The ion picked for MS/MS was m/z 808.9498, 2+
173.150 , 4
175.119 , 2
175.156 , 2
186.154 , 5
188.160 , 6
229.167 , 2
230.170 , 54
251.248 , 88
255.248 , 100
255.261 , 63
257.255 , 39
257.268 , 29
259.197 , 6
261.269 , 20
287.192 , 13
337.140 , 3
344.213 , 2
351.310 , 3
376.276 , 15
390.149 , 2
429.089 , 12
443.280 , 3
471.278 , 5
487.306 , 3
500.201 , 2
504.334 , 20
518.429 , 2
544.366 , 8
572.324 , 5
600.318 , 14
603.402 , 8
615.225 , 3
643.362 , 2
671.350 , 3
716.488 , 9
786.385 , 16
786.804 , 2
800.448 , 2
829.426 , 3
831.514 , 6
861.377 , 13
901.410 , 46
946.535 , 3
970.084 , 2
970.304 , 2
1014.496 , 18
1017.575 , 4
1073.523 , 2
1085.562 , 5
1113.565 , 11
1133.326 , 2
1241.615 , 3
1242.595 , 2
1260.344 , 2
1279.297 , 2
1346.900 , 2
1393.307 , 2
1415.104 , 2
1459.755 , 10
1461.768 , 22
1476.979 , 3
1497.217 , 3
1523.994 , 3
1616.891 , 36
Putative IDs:
- [TMT6plex]-GPSEADDLVQK[TMT6plex] (very high)
Calculated mass: 1615.8823 Da
Bonds covered: 9 of 10
Protein's organism: Cyprinodon variegatus
Stretches of unproven order: P2-S3
Peaks accounted for: {"y1": 376.276, "y2": 504.334, "y3": 603.402, "y4": 716.488, "y5": 831.514, "y6": 946.535, "y7": 1017.575, "b1": 287.192, "b3": 471.278, "b4": 600.318, "b5": 671.350, "b6": 786.385, "b7": 901.410, "b8": 1014.496, "b9": 1113.565, "b10": 1241.615, "y2-NH3": 487.306, "a1": 259.197, "a3": 443.280, "a4": 572.324, "a5": 643.362, "a9": 1085.562, "p": 1616.891, "int. PSEAD": 500.201, "int. PSEADD": 615.225, "intact tag": 230.170}

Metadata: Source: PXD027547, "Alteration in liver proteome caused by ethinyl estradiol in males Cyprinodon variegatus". Biological source: Cyprinodon variegatus. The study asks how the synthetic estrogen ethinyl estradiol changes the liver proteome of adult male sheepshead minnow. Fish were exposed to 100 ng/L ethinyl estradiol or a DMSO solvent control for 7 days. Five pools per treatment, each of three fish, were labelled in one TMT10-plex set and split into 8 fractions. The sample: run type: fraction series; material: liver; sex: male; TMT mix: 5 ethinyl estradiol 100 ng/L pools and 5 solvent control (DMSO) pools; time: 7 days exposure. Proteins were cut into peptides with trypsin. Measurements were performed with LTQ Orbitrap Elite as the instrument.